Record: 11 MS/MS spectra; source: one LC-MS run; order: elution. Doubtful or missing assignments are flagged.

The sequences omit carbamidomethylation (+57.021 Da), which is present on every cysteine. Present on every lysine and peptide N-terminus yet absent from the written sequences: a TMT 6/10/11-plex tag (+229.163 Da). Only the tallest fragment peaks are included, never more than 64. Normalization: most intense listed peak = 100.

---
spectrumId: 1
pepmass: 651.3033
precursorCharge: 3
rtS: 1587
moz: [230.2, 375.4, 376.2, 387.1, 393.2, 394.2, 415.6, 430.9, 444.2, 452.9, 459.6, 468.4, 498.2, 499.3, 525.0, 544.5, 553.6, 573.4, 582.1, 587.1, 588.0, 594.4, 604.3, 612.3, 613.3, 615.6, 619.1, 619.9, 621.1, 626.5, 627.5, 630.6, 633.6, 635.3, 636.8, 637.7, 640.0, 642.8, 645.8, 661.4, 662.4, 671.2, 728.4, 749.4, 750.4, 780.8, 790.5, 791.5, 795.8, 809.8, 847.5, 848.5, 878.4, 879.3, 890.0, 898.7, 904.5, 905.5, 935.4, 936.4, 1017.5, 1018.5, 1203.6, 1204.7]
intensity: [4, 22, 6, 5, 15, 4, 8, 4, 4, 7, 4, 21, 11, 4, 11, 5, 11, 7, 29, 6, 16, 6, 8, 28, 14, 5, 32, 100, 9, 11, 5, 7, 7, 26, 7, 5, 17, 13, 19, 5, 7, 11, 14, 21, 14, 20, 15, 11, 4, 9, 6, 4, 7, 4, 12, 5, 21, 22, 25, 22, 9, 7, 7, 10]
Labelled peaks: 498.2 y3 +YCR | 612.3 y4 +N | 749.4 y5 +H | 375.4 y5(2+) | 878.4 y6 +E | 935.4 y7 +G | 468.4 y7(2+) | 525.0 y8(2+) +L | 553.6 y9(2+) +G | 582.1 y10(2+) +G | 780.8 y14(2+) | 393.2 b1 +Y | 604.3 b3 +PN | 661.4 b4 +G | 790.5 b5 +E | 847.5 b6 +G | 904.5 b7 +G | 452.9 b7(2+) | 1017.5 b8 +L | 1203.6 b10 +GE | 671.2 b11(2+) +H | 809.8 b13(2+) +NY | 544.5 y9-H2O(2+) | 394.2 b1+i | 499.3 y3+i | 613.3 y4+i | 879.3 y6+i | 1018.5 b8+i
Top hit: YPNGEGGLGEHNYCR
Estimated probability: 99%
Source protein: Kremen protein 1 (KREMEN1, Q96MU8)
Location: 71-85

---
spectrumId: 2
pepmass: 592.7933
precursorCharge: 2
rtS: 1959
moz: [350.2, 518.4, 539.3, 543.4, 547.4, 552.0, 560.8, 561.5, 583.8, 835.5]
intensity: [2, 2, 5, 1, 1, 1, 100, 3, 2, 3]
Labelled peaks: 543.4 b3 +SIL | 835.5 a5 | 583.8 precursor-H2O(2+)
Top hit: SILCCM(+15.99)R
Estimated probability: 60%

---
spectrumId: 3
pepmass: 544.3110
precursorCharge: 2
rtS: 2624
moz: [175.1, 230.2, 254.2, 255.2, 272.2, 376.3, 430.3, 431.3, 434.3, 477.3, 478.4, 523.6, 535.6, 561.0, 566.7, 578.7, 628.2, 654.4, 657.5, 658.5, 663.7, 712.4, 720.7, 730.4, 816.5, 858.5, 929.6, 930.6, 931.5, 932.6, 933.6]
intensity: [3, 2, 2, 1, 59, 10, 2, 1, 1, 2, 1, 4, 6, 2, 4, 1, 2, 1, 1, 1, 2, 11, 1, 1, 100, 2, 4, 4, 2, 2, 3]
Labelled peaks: 175.1 y1 +R | 272.2 y2 +P | 816.5 b6 | 712.4 b5-NH3 | 535.6 precursor-H2O(2+)
Top hit: MLPSASPR
Estimated probability: 75%

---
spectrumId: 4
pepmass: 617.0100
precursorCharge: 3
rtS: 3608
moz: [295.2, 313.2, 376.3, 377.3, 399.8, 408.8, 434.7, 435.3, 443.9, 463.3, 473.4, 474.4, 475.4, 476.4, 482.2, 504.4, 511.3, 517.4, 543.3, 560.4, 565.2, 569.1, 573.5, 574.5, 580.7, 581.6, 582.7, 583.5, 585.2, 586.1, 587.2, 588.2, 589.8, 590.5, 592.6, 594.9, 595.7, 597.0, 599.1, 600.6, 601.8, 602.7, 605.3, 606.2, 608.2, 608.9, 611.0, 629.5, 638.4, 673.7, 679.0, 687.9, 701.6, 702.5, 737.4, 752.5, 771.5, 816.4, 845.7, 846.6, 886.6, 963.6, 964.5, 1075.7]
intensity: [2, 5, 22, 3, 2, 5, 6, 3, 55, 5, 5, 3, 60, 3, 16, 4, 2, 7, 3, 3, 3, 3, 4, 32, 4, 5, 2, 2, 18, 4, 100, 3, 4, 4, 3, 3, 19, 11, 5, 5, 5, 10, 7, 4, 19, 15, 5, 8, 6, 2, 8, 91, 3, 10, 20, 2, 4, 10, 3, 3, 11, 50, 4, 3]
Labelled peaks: 376.3 y1 +K | 475.4 y2 +V | 574.5 y3 +V | 702.5 y4 +Q | 886.6 y6 +PS | 443.9 y6(2+) | 517.4 y7(2+) +M(+15.99) | 816.4 b5 | 963.6 b6 +M(+15.99) | 482.2 b6(2+) | 638.4 b9(2+) +PSQ | 687.9 b10(2+) +V | 771.5 y5-H2O | 629.5 b9-H2O(2+) | 679.0 b10-H2O(2+) | 737.4 b11(2+) or y11-H2O(2+) | 377.3 y1+i | 476.4 y2+i | 964.5 b6+i
Top hit: QEESLM(+15.99)PSQVVK
Estimated probability: 99%
Source protein: EH domain-containing protein 1 (EHD1, Q9H4M9)
Location: 399-410

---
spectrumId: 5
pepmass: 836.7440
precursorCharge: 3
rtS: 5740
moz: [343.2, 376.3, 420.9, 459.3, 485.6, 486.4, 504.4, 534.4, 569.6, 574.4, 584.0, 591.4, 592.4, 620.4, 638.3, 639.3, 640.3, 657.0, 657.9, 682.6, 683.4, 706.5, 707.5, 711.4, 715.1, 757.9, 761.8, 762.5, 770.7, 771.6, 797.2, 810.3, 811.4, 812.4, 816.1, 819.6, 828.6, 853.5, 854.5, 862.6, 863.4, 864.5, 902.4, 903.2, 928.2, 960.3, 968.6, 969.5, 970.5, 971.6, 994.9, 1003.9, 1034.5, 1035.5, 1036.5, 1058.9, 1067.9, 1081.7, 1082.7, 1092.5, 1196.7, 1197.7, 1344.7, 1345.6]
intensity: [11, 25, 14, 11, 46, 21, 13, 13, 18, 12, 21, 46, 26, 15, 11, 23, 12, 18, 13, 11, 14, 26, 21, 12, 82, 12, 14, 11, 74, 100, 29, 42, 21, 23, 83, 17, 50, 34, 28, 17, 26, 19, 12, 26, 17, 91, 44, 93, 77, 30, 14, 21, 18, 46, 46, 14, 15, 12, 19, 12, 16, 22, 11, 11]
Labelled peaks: 376.3 y1 +K | 504.4 y2 +Q | 591.4 y3 +S | 706.5 y4 +D | 853.5 y5 +F | 968.6 y6 +D | 1081.7 y7 +L | 1196.7 y8 +D | 770.7 y11(2+) +PVM(+15.99) | 343.2 b1 +I | 711.4 b4 +ACH | 420.9 b5(2+) +E | 969.5 b6 +E | 485.6 b6(2+) | 657.0 b9(2+) +PVM(+15.99) | 828.6 b12(2+) +DLD | 819.6 b12-H2O(2+)
Top hit: IACHEEPVM(+15.99)DLDFDSQK
Estimated probability: 99%
Source protein: Guanine nucleotide-binding protein subunit beta-like protein 1 (GNB1L, Q9BYB4)
Location: 204-220

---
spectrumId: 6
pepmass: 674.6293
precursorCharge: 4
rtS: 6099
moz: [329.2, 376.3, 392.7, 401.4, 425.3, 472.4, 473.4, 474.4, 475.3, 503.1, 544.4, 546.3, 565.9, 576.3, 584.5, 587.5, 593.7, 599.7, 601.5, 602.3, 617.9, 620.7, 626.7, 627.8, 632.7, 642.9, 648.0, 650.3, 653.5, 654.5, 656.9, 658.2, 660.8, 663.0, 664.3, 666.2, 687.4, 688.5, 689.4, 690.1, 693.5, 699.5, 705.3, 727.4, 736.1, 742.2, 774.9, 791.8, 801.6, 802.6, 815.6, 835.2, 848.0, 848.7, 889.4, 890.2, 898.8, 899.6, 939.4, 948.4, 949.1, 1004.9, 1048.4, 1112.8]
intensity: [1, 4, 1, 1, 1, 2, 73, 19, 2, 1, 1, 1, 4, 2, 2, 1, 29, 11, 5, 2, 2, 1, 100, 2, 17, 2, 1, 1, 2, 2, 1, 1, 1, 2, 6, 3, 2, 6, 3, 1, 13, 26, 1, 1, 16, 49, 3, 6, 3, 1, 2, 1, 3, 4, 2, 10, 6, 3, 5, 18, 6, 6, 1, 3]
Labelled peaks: 376.3 y1 +K | 473.4 y2 +P | 601.5 y3 +Q | 688.5 y4 +S | 801.6 y5 +L | 848.0 b14(2+) | 898.8 b15(2+) +T | 599.7 b15(3+) | 948.4 b16(2+) +V | 632.7 b16(3+) | 699.5 b18(3+) +LS | 742.2 b19(3+) +Q | 593.7 b15-H2O(3+) or b15-NH3(3+) | 693.5 b18-H2O(3+) or b18-NH3(3+) | 474.4 y2+i | 602.3 y3+i | 689.4 y4+i | 802.6 y5+i
Top hit: HNSVTHVFGSGTQLTVLSQPK
Estimated probability: 95%
Source protein: Immunoglobulin lambda-like polypeptide 1 (IGLL1, P15814)
Location: 91-111

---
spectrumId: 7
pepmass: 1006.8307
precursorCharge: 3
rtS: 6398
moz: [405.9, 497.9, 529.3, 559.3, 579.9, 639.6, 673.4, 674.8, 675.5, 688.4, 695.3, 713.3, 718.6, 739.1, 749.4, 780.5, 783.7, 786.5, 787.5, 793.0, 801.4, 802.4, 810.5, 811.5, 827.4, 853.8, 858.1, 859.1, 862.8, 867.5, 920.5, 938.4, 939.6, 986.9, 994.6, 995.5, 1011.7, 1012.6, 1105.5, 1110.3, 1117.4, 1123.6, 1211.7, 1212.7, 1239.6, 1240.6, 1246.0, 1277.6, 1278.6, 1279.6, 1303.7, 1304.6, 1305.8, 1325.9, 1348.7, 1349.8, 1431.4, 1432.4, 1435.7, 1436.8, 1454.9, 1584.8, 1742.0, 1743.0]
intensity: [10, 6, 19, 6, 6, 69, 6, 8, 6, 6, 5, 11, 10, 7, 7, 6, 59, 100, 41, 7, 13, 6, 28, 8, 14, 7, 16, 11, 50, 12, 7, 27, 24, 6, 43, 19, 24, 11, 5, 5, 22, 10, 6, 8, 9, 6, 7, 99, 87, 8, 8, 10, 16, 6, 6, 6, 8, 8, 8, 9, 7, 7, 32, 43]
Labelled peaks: 529.3 y4 | 713.3 y6 +PS | 810.5 y7 +P | 405.9 y7(2+) | 994.6 y9 +PS | 497.9 y9(2+) | 1123.6 y10 +E | 1277.6 y12 +PG | 639.6 y12(2+) | 1348.7 y13 +A | 674.8 y13(2+) | 1435.7 y14 +S | 718.6 y14(2+) | 1117.4 y23(2+) | 673.4 b5 | 786.5 b6 +L | 1011.7 b9 +PGA | 1742.0 b17 | 695.3 y6-H2O | 783.7 b15-H2O(2+) | 862.8 b17-H2O(2+) | 787.5 b6+i | 811.5 y7+i | 995.5 y9+i | 1012.6 b9+i | 1278.6 y12+i | 1349.8 y13+i | 1436.8 y14+i
Top hit: SGELGLPGAPESSTASAPGEPSPPSPPCR
Estimated probability: 90%
Source protein: DDB1- and CUL4-associated factor 10 (DCAF10, Q5QP82)
Location: 68-96

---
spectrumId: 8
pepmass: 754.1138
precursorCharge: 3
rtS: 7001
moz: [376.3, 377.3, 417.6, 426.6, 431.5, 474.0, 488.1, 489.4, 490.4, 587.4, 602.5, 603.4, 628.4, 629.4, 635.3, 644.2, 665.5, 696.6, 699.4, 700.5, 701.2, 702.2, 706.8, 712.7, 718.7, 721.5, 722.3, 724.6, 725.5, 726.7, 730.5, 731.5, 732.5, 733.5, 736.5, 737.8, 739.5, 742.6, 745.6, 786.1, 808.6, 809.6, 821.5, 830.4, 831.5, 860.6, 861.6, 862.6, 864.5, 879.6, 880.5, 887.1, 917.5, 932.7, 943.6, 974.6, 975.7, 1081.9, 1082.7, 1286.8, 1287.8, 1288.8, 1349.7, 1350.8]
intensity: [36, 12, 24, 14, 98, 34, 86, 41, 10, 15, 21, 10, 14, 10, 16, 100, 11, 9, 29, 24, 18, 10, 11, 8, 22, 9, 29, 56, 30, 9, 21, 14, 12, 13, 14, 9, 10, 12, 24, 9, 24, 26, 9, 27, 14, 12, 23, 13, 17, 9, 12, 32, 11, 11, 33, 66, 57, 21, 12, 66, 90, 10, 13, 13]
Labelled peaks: 376.3 y1 +K | 489.4 y2 +L | 602.5 y3 +L | 730.5 y4 +Q | 932.7 y6 +TT | 1286.8 y9 +PEQ | 644.2 y9(2+) | 587.4 b3 +ILM | 724.6 b4 +H | 861.6 b5 +H | 431.5 b5(2+) | 974.6 b6 +I | 488.1 b6(2+) | 377.3 y1+i | 490.4 y2+i | 603.4 y3+i | 725.5 b4+i | 862.6 b5+i
Top hit: ILMHHIPEQTTQLLK
Estimated probability: 99%
Source protein: Vacuolar protein sorting-associated protein 11 homolog (VPS11, Q9H270)
Location: 551-565

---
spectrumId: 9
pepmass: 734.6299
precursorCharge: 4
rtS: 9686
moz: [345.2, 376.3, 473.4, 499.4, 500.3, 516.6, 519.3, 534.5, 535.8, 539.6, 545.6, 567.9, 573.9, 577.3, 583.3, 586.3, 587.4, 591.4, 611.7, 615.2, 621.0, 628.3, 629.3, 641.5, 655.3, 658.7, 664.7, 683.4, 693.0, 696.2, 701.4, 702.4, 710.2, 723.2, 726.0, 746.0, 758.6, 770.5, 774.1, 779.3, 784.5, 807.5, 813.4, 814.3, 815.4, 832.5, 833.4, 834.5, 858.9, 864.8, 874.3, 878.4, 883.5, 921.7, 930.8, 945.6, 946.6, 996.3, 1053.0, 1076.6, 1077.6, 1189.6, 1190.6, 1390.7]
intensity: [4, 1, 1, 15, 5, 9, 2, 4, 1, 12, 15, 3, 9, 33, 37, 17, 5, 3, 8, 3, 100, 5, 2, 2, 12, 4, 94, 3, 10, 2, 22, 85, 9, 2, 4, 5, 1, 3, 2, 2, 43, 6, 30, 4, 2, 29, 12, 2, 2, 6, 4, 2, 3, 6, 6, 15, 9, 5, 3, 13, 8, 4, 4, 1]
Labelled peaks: 586.3 y5 | 701.4 y6 +D | 832.5 y7 +M | 945.6 y8 +L | 1076.6 y9 +M | 1189.6 y10 +L | 878.4 y15(2+) | 345.2 b1 +D | 628.3 b4 +PGE | 534.5 b8(2+) | 641.5 b10(2+) +IT | 710.2 b11(2+) +H | 774.1 b12(2+) +Q | 516.6 b12(3+) | 545.6 b13(3+) +S | 583.3 b14(3+) +L | 930.8 b15(2+) +L | 621.0 b15(3+) | 996.3 b16(2+) +M | 664.7 b16(3+) | 702.4 b17(3+) +L | 784.5 b19(3+) +MD | 683.4 y6-H2O | 921.7 b15-H2O(2+) | 499.4 y4 or b3 | 813.4 y21(3+) or b20(3+) | 587.4 y5+i | 629.3 b4+i | 833.4 y7+i | 946.6 y8+i | 1077.6 y9+i
Top hit: DPGEARPDITHQSLLMLMDSPLNR
Estimated probability: 99%
Source protein: Ribosomal RNA small subunit methyltransferase NEP1 (EMG1, Q92979)
Location: 79-102

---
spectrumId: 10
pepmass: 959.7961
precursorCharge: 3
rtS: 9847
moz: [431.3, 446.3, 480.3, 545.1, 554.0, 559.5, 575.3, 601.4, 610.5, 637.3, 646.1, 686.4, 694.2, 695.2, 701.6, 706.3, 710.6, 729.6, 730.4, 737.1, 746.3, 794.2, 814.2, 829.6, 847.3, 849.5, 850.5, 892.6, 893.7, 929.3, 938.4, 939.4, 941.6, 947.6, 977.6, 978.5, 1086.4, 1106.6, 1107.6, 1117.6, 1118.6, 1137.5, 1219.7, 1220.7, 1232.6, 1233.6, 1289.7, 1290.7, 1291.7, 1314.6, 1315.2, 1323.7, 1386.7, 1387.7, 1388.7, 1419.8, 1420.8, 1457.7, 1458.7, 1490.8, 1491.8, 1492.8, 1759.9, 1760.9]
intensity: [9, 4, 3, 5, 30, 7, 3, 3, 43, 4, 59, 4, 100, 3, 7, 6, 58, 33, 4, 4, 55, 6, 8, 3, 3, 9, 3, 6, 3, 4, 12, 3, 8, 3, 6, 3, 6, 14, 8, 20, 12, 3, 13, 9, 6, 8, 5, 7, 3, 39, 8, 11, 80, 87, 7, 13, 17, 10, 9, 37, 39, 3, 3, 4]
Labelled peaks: none
Top hit: none found

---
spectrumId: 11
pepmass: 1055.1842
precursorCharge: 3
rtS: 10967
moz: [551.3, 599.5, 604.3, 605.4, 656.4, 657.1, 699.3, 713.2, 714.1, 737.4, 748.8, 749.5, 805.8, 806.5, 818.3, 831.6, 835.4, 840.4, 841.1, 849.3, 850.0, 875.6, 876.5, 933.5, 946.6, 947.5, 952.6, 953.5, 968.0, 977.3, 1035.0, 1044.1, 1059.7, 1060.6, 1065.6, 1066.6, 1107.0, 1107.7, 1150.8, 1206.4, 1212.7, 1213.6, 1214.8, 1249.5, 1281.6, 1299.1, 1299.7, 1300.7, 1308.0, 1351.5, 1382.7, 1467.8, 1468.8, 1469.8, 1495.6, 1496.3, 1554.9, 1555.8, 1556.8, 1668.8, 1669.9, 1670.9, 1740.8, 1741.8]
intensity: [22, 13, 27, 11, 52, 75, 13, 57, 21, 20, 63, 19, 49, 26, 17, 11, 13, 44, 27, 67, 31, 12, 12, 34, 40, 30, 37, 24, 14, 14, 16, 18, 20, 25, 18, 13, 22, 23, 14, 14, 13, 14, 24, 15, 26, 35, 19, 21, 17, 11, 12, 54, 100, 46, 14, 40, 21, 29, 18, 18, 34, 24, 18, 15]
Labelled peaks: 551.3 y5 | 737.4 y7 +SV | 952.6 y9 +SQ | 1065.6 y10 +L | 1212.7 y11 +F | 1299.7 y12 +S | 1467.8 y14 +PA | 1554.9 y15 +S | 1668.8 y16 +N | 835.4 y16(2+) | 604.3 b4 | 818.3 b6 +TL | 875.6 b7 +G | 946.6 b8 +A | 1059.7 b9 +L | 656.4 b11(2+) +HD | 713.2 b12(2+) +L | 748.8 b13(2+) +A | 805.8 b14(2+) +N | 849.3 b15(2+) +S | 1107.0 b20(2+) | 1495.6 b28(2+) or b13 | 605.4 b4+i | 947.5 b8+i | 953.5 y9+i | 1066.6 y10+i
Top hit: GDSDTLGALHDLANSPASFLSQSVSSSDR
Estimated probability: 99%
Source protein: HAUS augmin-like complex subunit 6 (HAUS6, Q7Z4H7)
Location: 445-473

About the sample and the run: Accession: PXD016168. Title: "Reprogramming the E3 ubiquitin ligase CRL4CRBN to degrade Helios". Sampled organism(s): Homo sapiens. Sample details: run type: fraction series; strain: Jurkat; material: cells; health: T-cell acute lymphoblastic leukemia cell line; time: 4 hours; tmt channels: vehicle (DMSO) x3, ALV1 1 µM, ALV2 1 µM; fraction: 15. Enzyme used for proteolysis: trypsin. Acquired on Orbitrap Fusion Lumos with CID. Fragments were measured at unit resolution, so match them within 0.5 m/z.